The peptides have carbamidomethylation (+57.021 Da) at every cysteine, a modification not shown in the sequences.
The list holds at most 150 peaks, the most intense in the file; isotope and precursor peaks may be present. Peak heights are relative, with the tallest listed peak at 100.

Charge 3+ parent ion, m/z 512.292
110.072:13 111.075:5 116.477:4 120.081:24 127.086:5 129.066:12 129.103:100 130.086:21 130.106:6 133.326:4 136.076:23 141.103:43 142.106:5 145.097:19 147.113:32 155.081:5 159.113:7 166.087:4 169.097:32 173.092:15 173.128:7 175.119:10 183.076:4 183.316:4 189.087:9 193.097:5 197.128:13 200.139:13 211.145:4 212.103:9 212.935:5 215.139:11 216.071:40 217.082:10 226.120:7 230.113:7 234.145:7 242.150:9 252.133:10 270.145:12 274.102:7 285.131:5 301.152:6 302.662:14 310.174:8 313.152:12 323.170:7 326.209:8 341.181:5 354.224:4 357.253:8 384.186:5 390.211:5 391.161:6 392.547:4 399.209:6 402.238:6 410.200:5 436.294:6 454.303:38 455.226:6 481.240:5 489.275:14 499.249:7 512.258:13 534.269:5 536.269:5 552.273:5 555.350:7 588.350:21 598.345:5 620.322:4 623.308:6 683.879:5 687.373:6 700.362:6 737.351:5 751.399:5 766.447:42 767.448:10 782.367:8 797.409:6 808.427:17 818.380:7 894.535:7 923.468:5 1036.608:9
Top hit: PATASAAAKPNTPPLK
Match confidence: high
Modifications: none | Chemical formula: C68H115N19O21 | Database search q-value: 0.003 | Protein's organism: Echinococcus multilocularis | Precursor neutral mass: 1533.854 Da | Cleavage: one end was not made by the enzyme
Assignments:
- 129.10: y1-H2O
- 130.09: y1-NH3
- 130.11: y1-H2O iso1
- 141.10: a2
- 142.11: a2 iso1
- 147.11: y1
- 169.10: b2
- 212.10: internal ASA-H2O
- 230.11: internal ASA
- 242.15: a3
- 252.13: b3-H2O
- 270.15: b3
- 301.15: internal ASAA
- 313.15: internal PNT
- 323.17: b4-H2O
- 341.18: b4
- 357.25: y3
- 410.20: b5-H2O
- 436.29: y4-H2O
- 454.30: y4
- 481.24: b6-H2O
- 499.25: b6
- 552.27: b7-H2O
- 555.35: y5
- 623.31: b8-H2O
- 683.88: y14 2+
- 751.40: b9-H2O
- 766.45: y7
- 767.45: y7 iso1
- 894.54: y8
- 1036.61: y10

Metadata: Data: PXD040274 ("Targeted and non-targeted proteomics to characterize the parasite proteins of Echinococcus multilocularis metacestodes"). Sample: Echinococcus multilocularis. Sample conditions: material: metacestode vesicle tissue; method: nanoLC C18, Q Exactive, data-dependent label-free. Protease used: trypsin. The fragmentation method was HCD.